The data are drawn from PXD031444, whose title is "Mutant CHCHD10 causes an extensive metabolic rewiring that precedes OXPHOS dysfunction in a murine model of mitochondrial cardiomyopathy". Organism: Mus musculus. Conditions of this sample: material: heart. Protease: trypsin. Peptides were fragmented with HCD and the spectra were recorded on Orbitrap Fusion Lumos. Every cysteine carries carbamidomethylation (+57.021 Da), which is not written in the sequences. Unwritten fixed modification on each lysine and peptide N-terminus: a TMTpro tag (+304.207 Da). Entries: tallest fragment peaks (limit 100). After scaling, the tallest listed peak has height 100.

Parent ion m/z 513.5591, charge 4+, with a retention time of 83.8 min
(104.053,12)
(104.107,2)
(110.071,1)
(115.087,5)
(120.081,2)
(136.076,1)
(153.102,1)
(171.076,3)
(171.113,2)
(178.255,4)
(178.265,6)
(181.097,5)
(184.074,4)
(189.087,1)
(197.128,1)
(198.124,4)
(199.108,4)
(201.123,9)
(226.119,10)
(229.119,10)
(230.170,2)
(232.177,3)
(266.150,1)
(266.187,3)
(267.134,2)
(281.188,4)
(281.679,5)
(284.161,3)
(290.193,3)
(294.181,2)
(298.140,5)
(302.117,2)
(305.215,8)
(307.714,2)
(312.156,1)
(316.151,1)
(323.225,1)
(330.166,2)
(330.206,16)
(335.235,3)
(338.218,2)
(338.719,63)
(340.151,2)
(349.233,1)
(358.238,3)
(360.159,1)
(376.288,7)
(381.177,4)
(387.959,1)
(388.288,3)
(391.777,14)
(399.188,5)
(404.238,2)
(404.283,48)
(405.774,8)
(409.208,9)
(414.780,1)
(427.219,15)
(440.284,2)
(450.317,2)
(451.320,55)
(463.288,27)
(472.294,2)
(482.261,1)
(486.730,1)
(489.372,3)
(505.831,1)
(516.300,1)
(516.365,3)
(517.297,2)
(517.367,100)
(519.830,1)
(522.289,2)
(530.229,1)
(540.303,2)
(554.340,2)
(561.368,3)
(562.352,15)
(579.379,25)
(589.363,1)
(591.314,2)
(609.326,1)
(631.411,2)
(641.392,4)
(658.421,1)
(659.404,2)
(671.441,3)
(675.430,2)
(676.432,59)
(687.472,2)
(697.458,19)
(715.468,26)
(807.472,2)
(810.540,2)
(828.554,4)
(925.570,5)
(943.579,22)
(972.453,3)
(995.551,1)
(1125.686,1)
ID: VLPTIDLSTMPQK, probability 99%
Mods: only the fixed ones; Molecular formula: C80[13C]14H161N17[15N]4O26S; Monoisotopic mass: 2050.1993 Da; Mass error: +3.9 ppm; Share of listed intensity explained: 77%; From protein: Titin (Ttn, A2ASS6); Residues: 31523-31535; Taxon: Mus musculus; Neutral mass: 2050.207 Da; Residues whose order the peaks leave open: P3-T4, S8-T9
Assigned peaks:
mz,ion
104.05,imm(M)
171.08,int ST-H2O
171.11,int PT-CO
181.10,int PT-H2O
189.09,int ST
198.12,int PQ-CO
199.11,int PT
201.12,int LS
226.12,int PQ
229.12,int ID
281.68,y2-NH3++
290.19,y2++
298.14,int DLS-H2O
305.22,intact tag
312.16,int TID-H2O
316.15,int DLS
330.17,int TID
330.21,y3-NH3++
338.72,y3++
376.29,a1
404.24,y4++
404.28,b1
427.22,int PTID
451.32,y1
489.37,a2
517.37,b2
540.30,int PTIDL
561.37,y2-H2O
562.35,y2-NH3
579.38,y2
658.42,y3-H2O
659.40,y3-NH3
676.43,y3
687.47,a4
697.46,b4-H2O
715.47,b4
807.47,y4
810.54,b5-H2O
828.55,b5
925.57,b6-H2O
943.58,b6
995.55,y6
1125.69,b8-H2O